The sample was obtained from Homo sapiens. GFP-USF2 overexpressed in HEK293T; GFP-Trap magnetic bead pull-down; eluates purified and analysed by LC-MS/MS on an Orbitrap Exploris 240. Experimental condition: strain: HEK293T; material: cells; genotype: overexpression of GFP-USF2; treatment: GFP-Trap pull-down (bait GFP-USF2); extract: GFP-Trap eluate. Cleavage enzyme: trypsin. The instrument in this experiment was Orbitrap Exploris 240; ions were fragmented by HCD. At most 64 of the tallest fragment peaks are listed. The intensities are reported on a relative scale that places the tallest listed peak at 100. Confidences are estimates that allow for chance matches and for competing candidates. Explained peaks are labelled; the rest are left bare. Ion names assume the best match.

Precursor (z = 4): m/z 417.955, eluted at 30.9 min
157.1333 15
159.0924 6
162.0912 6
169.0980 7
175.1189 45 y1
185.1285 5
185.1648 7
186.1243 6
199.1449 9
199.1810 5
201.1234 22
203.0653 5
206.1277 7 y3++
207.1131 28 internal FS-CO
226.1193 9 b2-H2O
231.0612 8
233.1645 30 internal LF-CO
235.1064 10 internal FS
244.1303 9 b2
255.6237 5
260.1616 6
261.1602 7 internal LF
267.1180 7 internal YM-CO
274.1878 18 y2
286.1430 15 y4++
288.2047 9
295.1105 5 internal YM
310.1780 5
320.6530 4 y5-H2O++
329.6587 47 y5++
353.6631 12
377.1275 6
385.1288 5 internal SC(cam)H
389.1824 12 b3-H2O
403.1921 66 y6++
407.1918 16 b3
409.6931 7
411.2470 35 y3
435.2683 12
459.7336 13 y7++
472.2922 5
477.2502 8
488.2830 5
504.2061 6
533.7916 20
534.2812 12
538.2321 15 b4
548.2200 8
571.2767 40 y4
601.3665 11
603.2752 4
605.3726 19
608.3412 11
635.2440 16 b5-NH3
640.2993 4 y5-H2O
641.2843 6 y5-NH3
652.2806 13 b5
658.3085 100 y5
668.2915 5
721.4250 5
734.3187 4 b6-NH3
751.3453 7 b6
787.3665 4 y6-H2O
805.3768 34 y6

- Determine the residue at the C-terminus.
  Arginine, symbol R.

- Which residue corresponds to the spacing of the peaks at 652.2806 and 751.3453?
  The gap is 99.0647, which matches valine (V), residue mass 99.0684.

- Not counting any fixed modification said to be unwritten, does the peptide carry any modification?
  Yes. The peptide carries the following: carbamidomethylation on C10.

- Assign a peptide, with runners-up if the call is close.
  1) DKYMNVLFSC(cam)HVR (prob. 0.99)

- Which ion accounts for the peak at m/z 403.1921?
  For m/z 403.1921, the assignment is y6++: the last 6 residues (FSCHVR), charge 2+.

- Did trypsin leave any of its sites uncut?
  1, C-terminal to K2.